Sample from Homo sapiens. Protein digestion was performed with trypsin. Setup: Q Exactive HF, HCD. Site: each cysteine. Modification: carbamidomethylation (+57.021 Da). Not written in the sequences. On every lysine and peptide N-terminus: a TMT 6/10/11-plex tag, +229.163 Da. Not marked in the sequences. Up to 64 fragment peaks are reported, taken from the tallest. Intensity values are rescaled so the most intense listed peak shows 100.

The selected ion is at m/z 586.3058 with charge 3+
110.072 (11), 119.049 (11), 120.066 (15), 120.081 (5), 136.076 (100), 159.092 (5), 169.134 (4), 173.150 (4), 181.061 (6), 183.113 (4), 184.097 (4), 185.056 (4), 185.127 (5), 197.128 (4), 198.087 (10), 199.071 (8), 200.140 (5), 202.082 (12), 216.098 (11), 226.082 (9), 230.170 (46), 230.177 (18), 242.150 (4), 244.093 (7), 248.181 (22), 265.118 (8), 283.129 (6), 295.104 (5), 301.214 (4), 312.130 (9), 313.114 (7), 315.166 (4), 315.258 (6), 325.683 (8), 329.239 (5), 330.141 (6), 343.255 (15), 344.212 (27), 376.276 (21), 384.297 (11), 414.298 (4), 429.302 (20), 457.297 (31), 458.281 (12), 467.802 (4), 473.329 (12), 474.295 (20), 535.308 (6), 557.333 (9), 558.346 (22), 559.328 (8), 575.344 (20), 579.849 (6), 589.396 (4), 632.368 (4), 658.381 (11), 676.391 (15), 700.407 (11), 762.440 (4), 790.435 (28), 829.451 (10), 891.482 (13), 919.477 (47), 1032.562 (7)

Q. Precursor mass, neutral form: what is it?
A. Evaluating 3 × (m/z − 1.00728) gives 1755.896 Da.

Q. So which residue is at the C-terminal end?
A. T, threonine.

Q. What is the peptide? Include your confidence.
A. LMTTNEIQSNIYT (very strong, 99%)

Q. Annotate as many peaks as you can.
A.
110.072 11 ?
119.049 11 ?
120.066 15 y1
120.081 5 ?
136.076 100 imm(Y)
159.092 5 ?
169.134 4 ?
173.150 4 ?
181.061 6 ?
183.113 4 ?
184.097 4 ?
185.056 4 ?
185.127 5 ?
197.128 4 ?
198.087 10 ?
199.071 8 ?
200.140 5 ?
202.082 12 ?
216.098 11 ?
226.082 9 ?
230.170 46 whole tag
230.177 18 ?
242.150 4 ?
244.093 7 ?
248.181 22 ?
265.118 8 y2-H2O
283.129 6 y2
295.104 5 ?
301.214 4 ?
312.130 9 int(QSN-H2O)
313.114 7 ?
315.166 4 int(SNI)
315.258 6 a1
325.683 8 ?
329.239 5 ?
330.141 6 int(QSN)
343.255 15 b1
344.212 27 ?
376.276 21 ?
384.297 11 ?
414.298 4 ?
429.302 20 ?
457.297 31 ?
458.281 12 ?
467.802 4 ?
473.329 12 ?
474.295 20 b2
535.308 6 ?
557.333 9 b3-H2O
558.346 22 ?
559.328 8 ?
575.344 20 b3
579.849 6 ?
589.396 4 ?
632.368 4 ?
658.381 11 b4-H2O
676.391 15 b4
700.407 11 ?
762.440 4 a5
790.435 28 b5
829.451 10 ?
891.482 13 a6
919.477 47 b6
1032.562 7 b7